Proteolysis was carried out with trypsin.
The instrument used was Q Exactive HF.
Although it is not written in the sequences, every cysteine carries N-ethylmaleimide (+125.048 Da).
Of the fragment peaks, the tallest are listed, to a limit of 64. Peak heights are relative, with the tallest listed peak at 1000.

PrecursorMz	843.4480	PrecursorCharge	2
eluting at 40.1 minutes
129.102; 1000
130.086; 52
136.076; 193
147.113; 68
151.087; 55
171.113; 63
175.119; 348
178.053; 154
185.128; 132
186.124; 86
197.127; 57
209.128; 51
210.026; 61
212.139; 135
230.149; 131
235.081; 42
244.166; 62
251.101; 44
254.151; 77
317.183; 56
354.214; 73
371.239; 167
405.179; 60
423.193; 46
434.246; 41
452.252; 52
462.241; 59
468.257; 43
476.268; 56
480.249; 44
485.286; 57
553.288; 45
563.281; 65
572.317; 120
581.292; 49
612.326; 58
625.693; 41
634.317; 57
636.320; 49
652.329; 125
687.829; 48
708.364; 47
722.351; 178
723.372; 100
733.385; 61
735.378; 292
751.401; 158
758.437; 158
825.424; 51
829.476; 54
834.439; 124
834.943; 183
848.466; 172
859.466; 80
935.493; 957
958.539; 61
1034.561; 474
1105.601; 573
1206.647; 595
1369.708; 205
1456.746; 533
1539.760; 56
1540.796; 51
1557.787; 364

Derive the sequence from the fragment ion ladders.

Charge 2+ and m/z 843.4480 put the neutral mass of the precursor at 1684.881 Da.

Beginning at water plus a proton (19.018), read the y ions from the C-terminus:
y1 175.119: +156.101 = R
y3 371.239: +196.120 = tentatively P + V, order unknown
y4 485.286: +114.047 = N
y5 572.317: +87.031 = S
y6 735.378: +163.061 = Y
y7 848.466: +113.088 = L/I
y8 935.493: +87.027 = S
y9 1034.561: +99.068 = V
y10 1105.601: +71.040 = A
y11 1206.647: +101.046 = T
y12 1369.708: +163.061 = Y
y13 1456.746: +87.038 = S
y14 1557.787: +101.041 = T
Last y ion to MH+: 128.10 = K

b series (read from the N-terminus; start 1.007, a proton):
b2 230.149: +229.142 = tentatively K + T, order unknown
b3 317.183: +87.034 = S
b4 480.249: +163.066 = Y
b5 581.292: +101.043 = T
b6 652.329: +71.037 = A
b7 751.401: +99.072 = V

From these steps alone: KTSYTAVSLYSN<196.120>R. Leu and Ile weigh the same, so both are written L.

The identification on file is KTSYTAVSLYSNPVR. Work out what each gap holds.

- PV: calculated 196.121, observed 196.120
Calculated mass 1684.878 Da; observed 1684.881 Da.

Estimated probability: 99%
Fragment matches: imm. Y at 136.076, AV internal at 171.113, y1 at 175.119, PV internal at 197.127, b2-H2O at 212.139, b2 at 230.149, SY internal at 251.101, b3 at 317.183, y3-NH3 at 354.214, y3 at 371.239, a4 at 452.252, b4-H2O at 462.241, y8²⁺ at 468.257, b9²⁺ at 476.268, b4 at 480.249, y4 at 485.286, b5-H2O at 563.281, y5 at 572.317, b5 at 581.292, b6-H2O at 634.317, b6 at 652.329, b7-H2O at 733.385, y6 at 735.378, b7 at 751.401, precursor-H2O²⁺ at 834.439, precursor-NH3²⁺ at 834.943, y7 at 848.466, y8 at 935.493, y9 at 1034.561, y10 at 1105.601, y11 at 1206.647, y12 at 1369.708, y13 at 1456.746, y14-H2O at 1539.760, y14 at 1557.787